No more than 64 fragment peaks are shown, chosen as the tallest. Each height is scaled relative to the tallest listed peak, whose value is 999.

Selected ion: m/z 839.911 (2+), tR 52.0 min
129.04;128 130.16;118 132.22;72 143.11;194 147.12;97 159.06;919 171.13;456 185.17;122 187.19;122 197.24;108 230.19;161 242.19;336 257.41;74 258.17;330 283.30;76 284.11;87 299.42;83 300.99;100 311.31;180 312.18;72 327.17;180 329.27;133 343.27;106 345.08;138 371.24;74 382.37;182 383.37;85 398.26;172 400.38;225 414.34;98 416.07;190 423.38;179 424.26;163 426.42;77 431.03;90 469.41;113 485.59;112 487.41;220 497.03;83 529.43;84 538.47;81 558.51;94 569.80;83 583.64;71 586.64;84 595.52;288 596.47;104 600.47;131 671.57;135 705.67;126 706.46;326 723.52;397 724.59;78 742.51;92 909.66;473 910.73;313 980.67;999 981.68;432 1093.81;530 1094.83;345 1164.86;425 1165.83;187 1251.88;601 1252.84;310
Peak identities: 147.12 (y1), 159.06 (immonium W), 171.13 (b2), 242.19 (b3), 400.38 (a4), 423.38 (y3), 487.41 (a5), 538.47 (y4), 558.51 (a6), 586.64 (b6), 595.52 (y5), 596.47 (y5 isotope), 671.57 (a7), 723.52 (y6), 724.59 (y6 isotope), 909.66 (y8), 910.73 (y8 isotope), 980.67 (y9), 981.68 (y9 isotope), 1093.81 (y10), 1094.83 (y10 isotope), 1164.86 (y11), 1165.83 (y11 isotope), 1251.88 (y12), 1252.84 (y12 isotope)
Sequence: VAAWSALAADQGDFEK
Certainty: firm
Next best: -
PTMs: none
Calculated mass: 1677.7999 Da
Precursor neutral mass: 1677.807 Da
Order taken from the database: V1-A2, A9-D10, F14-E15

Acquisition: Material from Sus scrofa domesticus was analysed. Sample conditions: strain: Yorkshire; material: seminal plasma extracellular vesicles; extract: ultracentrifugation-isolated vesicles, urea lysis, FASP trypsin digest. Peptides were generated by digestion with trypsin. Fragmentation by HCD; spectra measured on Orbitrap Fusion. Low-resolution MS/MS; allow 0.5 m/z on fragment masses.